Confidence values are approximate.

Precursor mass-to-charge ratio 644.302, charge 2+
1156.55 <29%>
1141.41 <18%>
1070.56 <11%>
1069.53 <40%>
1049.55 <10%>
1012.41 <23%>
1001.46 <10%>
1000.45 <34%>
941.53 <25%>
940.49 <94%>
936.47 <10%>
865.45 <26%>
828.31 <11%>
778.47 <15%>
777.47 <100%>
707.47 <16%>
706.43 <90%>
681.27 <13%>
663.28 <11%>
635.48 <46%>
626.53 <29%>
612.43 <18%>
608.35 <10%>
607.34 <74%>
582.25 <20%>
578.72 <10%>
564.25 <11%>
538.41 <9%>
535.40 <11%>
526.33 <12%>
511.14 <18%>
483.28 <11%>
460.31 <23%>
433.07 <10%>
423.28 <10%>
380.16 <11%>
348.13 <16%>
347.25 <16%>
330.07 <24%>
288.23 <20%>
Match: MSEYAVM[+15.9949]LAEK
Reliability: near certain
Explained intensity: 79%
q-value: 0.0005
Observed mass: 1286.589 Da
Order not fixed by the main ion series: none
Annotation: 347.25 -> y3 +AEK; 460.31 -> y4 +L; 607.34 -> y5 +M[+15.9949]; 706.43 -> y6 +V; 777.47 -> y7 +A; 940.49 -> y8 +Y; 1069.53 -> y9 +E; 535.40 -> y9²⁺; 1156.55 -> y10 +S; 578.72 -> y10²⁺; 348.13 -> b3 +MSE; 511.14 -> b4 +Y; 582.25 -> b5 +A; 681.27 -> b6 +V; 828.31 -> b7 +M[+15.9949]; 1012.41 -> b9 +LA; 1141.41 -> b10 +E; 330.07 -> b3-H2O; 564.25 -> b5-H2O; 663.28 -> b6-H2O; 483.28 -> a4; 635.48 -> parent-H2O²⁺; 608.35 -> y5 isotope; 707.47 -> y6 isotope; 778.47 -> y7 isotope; 941.53 -> y8 isotope; 1070.56 -> y9 isotope

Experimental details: enzyme=trypsin. Peptides were fragmented with CID and the spectra were recorded on LTQ Orbitrap Velos. Fragments were measured at unit resolution, so match them within 0.5 m/z.